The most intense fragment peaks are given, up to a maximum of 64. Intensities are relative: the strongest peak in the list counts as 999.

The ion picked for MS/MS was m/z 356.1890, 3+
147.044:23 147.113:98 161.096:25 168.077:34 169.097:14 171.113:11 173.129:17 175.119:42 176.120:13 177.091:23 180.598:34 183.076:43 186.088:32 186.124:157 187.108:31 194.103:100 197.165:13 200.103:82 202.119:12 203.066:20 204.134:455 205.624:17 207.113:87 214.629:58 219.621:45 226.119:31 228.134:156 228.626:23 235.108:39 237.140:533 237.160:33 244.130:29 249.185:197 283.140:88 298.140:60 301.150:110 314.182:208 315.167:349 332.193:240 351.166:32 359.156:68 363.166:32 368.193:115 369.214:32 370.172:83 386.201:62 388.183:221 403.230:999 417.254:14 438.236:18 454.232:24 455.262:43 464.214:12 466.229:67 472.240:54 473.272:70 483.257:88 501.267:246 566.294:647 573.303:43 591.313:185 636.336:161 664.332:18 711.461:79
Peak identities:
147.113	y1
204.134	y2
332.193	y3
403.230	y4
202.119	y4 2+
566.294	y5
186.124	b2
301.150	b3
388.183	b4
501.267	b5
664.332	b6
187.108	y2-NH3
314.182	y3-H2O
315.167	y3-NH3
386.201	y4-NH3
169.097	b2-NH3
283.140	b3-H2O
370.172	b4-H2O
483.257	b5-H2O
473.272	a5
636.336	a6
186.088	QG internal
200.103	AQ internal
203.066	DS internal
207.113	YA-CO internal
235.108	YA internal
244.130	KD internal
363.166	YAQ internal
Ranked matches:
  GKDSLYAQGK (prob. 0.99)
Mass error: -0.3 ppm
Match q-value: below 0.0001

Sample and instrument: Taxon: Mus musculus. Experimental condition: material: RNA pull-down eluate from differentiated neuronal cell lysate; extract: desthiobiotinylated RNA affinity purification. The peptides result from digestion with trypsin. The data come from Q Exactive HF. Where isotope peaks gave a fragment's charge, it was converted to its singly charged m/z.